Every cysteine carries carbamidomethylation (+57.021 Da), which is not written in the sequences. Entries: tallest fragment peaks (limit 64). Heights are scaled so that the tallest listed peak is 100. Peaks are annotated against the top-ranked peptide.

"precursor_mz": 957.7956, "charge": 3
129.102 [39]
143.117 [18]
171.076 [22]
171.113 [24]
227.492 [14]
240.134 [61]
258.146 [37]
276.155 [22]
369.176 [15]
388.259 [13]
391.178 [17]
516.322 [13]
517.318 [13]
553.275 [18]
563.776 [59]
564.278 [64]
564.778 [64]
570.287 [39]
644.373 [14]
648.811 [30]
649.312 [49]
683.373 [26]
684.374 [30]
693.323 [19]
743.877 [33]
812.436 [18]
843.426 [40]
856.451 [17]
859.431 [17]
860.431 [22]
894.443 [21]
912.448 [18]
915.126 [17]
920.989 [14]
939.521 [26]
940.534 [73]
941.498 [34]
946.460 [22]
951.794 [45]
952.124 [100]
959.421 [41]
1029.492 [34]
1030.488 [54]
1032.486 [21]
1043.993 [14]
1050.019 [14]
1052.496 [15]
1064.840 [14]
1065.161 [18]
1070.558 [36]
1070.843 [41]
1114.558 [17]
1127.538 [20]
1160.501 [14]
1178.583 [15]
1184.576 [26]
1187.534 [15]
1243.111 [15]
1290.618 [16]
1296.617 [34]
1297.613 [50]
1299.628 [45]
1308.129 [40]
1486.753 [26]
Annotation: {"y2": 276.16, "y3": 391.18, "y13": 1486.75, "y13²⁺": 743.88, "y15²⁺": 856.45, "y20²⁺": 1178.58, "y21²⁺": 1243.11, "b2": 258.15, "b9": 1160.50, "b11²⁺": 693.32, "y1-H2O": 129.10, "y9-H2O": 1114.56, "b2-H2O": 240.13, "b3-H2O": 369.18, "prec-H2O³⁺": 951.79, "prec-NH3³⁺": 952.12}
Peptide call: EKEEEEEEKPKPGSIEENQLKDEK
Posterior probability: 90%
Other candidates: none
Formula: C120H195N31O50; Calculated monoisotopic mass: 2870.3669 Da; Mass error: -0.7 ppm; Matched intensity: 26%; Cleavages seen: 7 of 23; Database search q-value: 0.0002

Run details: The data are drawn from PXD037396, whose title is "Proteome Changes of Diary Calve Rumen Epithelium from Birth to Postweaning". The specimen is from Bos taurus. Cleaved with trypsin. Measured on Q Exactive HF (HCD).